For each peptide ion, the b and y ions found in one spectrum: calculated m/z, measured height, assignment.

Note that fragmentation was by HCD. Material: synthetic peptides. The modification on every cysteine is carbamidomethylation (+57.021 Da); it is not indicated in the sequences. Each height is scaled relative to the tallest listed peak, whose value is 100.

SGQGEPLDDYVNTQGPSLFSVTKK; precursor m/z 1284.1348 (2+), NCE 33
147.113=6 = y1
273.119=16 = b3
275.208=14 = y2
330.141=18 = b4
376.255=30 = y3
459.183=23 = b5
562.356=35 = y5
669.320=14 = b7
709.424=29 = y6
822.508=11 = y7
892.465=9 = y16++
1006.593=31 = y9
1055.047=95 = y19++
1063.615=100 = y10
1148.079=15 = y21++
1161.506=13 = b11
1191.673=19 = y11
1292.721=26 = y12
1406.764=93 = y13
1505.832=39 = y14
1668.896=21 = y15
1783.922=15 = y16
1898.949=13 = y17

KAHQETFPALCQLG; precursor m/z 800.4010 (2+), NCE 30
189.123=12 = y2
200.139=8 = b2
317.182=15 = y3
337.198=13 = b3
421.711=6 = b7++
465.257=9 = b4
470.238=23 = b8++
477.213=21 = y4
505.756=74 = b9++
562.298=63 = b10++
594.299=10 = b5
642.314=32 = b11++
661.334=7 = y6
695.347=17 = b6
706.343=48 = b12++
758.387=29 = y7
762.885=18 = b13++
842.416=100 = b7
905.455=6 = y8
939.468=4 = b8
1010.505=59 = b9
1123.589=93 = b10
1283.620=23 = b11
1411.679=4 = b12

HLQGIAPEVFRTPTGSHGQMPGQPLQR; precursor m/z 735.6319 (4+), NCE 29
175.119=7 = y1
251.150=86 = b2
257.161=1 = y4++
303.178=1 = y2
379.209=8 = b3
398.227=21 = y7++
436.230=3 = b4
463.747=5 = y8++
513.314=17 = y4
549.314=6 = b5
610.320=7 = b17+++
620.352=6 = b6
624.817=6 = y11++
629.327=22 = b18+++
641.373=2 = y5
672.013=81 = b19+++
675.370=2 = b12++
698.394=8 = y6
698.694=6 = y19+++
715.693=45 = b20+++
747.368=1 = y14++
767.052=2 = b22+++
774.059=8 = y21+++
795.447=100 = y7
795.894=4 = y15++
797.738=10 = y22+++
809.738=7 = b23+++
835.432=2 = y23+++
846.447=14 = b8
854.440=17 = y24+++
897.126=35 = y25+++
914.976=5 = b17++
924.468=2 = y17++
926.488=18 = y8
934.820=8 = y26+++
943.487=3 = b18++
998.003=1 = y18++
1007.516=4 = b19++
1054.546=5 = y9
1073.036=5 = b20++
1111.568=12 = y10
1160.584=12 = y21++
1196.103=5 = y22++
1281.156=2 = y24++

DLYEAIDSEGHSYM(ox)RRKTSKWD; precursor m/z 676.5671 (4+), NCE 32
134.045=7 = y1
229.118=100 = b2
320.124=12 = y2
392.182=21 = b3
521.224=8 = b4
556.607=3 = y13+++
592.261=5 = b5
599.621=2 = y14+++
628.632=32 = y15+++
666.974=31 = y16+++
704.669=34 = y17+++
705.345=29 = b6
723.672=3 = b18+++
728.348=55 = y18+++
737.367=7 = y11++
764.394=3 = y6
771.362=21 = y19+++
805.896=5 = y12++
820.372=5 = b7
825.717=17 = y20+++
834.407=18 = y13++
898.928=6 = y14++
942.445=32 = y15++
999.958=60 = y16++
1056.500=16 = y17++
1092.019=29 = y18++
1156.540=4 = y19++